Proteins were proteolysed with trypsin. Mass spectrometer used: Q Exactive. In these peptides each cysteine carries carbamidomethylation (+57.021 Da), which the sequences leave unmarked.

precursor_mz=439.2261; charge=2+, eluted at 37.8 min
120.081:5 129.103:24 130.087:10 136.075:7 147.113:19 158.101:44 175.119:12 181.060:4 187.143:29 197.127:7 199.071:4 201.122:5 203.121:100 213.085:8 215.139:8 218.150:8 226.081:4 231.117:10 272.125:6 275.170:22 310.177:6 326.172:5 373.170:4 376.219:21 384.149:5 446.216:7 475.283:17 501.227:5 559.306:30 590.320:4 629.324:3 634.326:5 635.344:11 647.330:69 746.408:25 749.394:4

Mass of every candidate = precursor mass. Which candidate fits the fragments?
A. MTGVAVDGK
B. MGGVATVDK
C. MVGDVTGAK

Selected: C, MVGDVTGAK.

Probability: 0.99
Marked peaks: 129.103 (y1-H2O), 130.087 (y1-NH3), 147.113 (y1), 201.122 (y2-NH3), 203.121 (a2), 218.150 (y2), 231.117 (b2), 272.125 (internal VGD), 275.170 (y3), 373.170 (internal GDVT), 376.219 (y4), 475.283 (y5), 590.320 (y6), 629.324 (y7-H2O), 647.330 (y7), 746.408 (y8)